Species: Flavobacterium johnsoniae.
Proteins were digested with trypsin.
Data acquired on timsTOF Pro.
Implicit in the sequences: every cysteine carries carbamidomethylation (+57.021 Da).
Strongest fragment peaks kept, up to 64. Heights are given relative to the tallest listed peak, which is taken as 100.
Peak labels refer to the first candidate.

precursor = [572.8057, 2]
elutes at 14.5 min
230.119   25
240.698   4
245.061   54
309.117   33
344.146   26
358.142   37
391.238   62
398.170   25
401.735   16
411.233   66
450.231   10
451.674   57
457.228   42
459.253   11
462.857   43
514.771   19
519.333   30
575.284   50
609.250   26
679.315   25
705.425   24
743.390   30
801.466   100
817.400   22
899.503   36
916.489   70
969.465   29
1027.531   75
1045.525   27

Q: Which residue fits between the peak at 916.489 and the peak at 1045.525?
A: The match is glutamate (E): gap 129.036, residue mass 129.043.

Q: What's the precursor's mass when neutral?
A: 1143.597 Da, where the mass equals 2 times (m/z − 1.00728).

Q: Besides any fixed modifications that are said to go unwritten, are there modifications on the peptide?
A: Negative.

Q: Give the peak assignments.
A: y_3 +PFK (391.238) | y_4 +K (519.333) | y_7 +PNA (801.466) | y_8 +D (916.489) | y_9 +E (1045.525) | b_3 +VED (344.146) | y_8-NH3++ (450.231) | y_9-H2O (1027.531) | b_6-NH3 (609.250) | internal DPNA (398.170)

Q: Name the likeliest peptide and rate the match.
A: VEDPNAKPFK, probability 0.99

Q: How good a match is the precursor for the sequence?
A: The theoretical m/z is 572.8035, which gives an error of +3.9 ppm.

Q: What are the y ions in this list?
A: y3, y4, y7, y8 and y9.

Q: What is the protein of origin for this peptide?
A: Translocation and assembly module TamB C-terminal domain-containing protein (SAMN05444388_11394, A0A1M5UCF7), residues 145 to 154.